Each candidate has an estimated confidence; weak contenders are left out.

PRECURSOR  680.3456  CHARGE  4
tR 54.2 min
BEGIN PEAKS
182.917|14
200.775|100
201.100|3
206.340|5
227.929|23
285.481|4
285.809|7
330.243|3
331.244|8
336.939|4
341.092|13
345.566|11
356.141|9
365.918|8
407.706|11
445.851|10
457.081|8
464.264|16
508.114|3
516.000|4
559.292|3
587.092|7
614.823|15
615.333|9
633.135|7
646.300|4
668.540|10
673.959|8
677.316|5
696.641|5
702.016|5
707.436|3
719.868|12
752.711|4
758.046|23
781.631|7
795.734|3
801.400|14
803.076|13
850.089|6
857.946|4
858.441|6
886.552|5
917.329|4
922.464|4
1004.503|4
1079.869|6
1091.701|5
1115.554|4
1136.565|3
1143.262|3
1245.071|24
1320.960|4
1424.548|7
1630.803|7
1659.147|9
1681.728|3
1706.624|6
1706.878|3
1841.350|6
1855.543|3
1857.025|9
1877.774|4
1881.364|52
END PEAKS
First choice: GLYLPAPYEIYPYFFVDSHVISK (0.55)
Observed mass: 2717.353 Da
Peak assignments:
- 758.05: y19 3+
- 801.40: y13 2+
- 719.87: y12 2+
- 858.44: y14 2+ iso1
- 850.09: y21 3+
- 702.02: y17 3+
- 857.95: y14 2+
- 922.46: y15 2+
- 1004.50: b9
- 795.73: y20 3+
- 1136.57: y19 2+

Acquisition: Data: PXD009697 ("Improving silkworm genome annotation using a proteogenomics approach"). The sample was obtained from Bombyx mori. The digestion used trypsin. Analysis was carried out on LTQ Orbitrap.